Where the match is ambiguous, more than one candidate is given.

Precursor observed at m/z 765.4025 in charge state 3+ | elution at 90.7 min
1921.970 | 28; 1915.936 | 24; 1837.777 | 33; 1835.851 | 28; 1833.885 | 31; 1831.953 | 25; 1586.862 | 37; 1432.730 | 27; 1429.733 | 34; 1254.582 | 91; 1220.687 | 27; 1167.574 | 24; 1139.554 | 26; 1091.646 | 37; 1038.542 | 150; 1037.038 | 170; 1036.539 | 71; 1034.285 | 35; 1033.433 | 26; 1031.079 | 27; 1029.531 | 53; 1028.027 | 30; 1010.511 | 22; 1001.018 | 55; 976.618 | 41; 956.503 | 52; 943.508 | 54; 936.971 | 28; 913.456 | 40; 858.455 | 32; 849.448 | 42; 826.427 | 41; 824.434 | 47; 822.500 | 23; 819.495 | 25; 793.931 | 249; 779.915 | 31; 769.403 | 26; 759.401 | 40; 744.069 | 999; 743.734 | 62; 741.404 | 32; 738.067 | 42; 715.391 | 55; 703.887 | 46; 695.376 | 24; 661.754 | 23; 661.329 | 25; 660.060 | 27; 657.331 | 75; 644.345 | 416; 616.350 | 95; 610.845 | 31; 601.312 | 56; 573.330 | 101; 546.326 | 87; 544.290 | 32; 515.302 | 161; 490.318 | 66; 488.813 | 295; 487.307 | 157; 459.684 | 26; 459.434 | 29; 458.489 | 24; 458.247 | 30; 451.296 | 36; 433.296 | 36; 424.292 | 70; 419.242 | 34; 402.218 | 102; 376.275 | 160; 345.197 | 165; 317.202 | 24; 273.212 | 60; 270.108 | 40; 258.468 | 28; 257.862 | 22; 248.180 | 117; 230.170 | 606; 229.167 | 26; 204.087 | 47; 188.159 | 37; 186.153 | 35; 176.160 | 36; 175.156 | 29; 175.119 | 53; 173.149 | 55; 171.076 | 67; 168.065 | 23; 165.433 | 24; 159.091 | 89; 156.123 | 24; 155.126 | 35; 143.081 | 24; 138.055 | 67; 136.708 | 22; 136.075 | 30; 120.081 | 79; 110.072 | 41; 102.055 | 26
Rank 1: [TMT6plex]-DGIEPM[Oxidation]WEDEK[TMT6plex]NK[TMT6plex], probability 0.99
Elemental formula: C92[13C]12H163N20[15N]3O32S; Precursor error: -0.5 ppm; Backbone bonds with an ion: 12 of 12; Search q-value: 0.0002; Species: Mus musculus; Measured neutral mass: 2293.186 Da
Ion assignments:
- Imm-E, 102.055
- Imm-W, 159.091
- intact tag, 230.170
- a1, 317.202
- b1, 345.197
- y1, 376.275
- b2, 402.218
- y3^2+, 424.292
- a3, 487.307
- y4^2+, 488.813
- y2, 490.318
- b3, 515.302
- y5^2+, 546.326
- y6^2+, 610.845
- a4, 616.350
- b4, 644.345
- y7-NH3^2+, 695.376
- y7^2+, 703.887
- b5, 741.404
- parent-CH4SO^3+, 744.069
- parent-H2O^3+, 759.401
- b6-CH4SO, 824.434
- y4, 976.618
- b7-CH4SO, 1010.511
- y5, 1091.646
- b8-CH4SO, 1139.554
- y6, 1220.687
- b9-CH4SO, 1254.582
- y9-CH4SO, 1586.862

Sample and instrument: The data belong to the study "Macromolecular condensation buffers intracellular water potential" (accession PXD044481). Organism: Mus musculus. The sample: material: primary lung fibroblasts; tmt channels: control, hypoosmotic, hyperosmotic, low temperature, high temperature (duplicates) mixed in one run. Proteins were proteolysed with trypsin. Spectra from Q Exactive, fragmentation method HCD.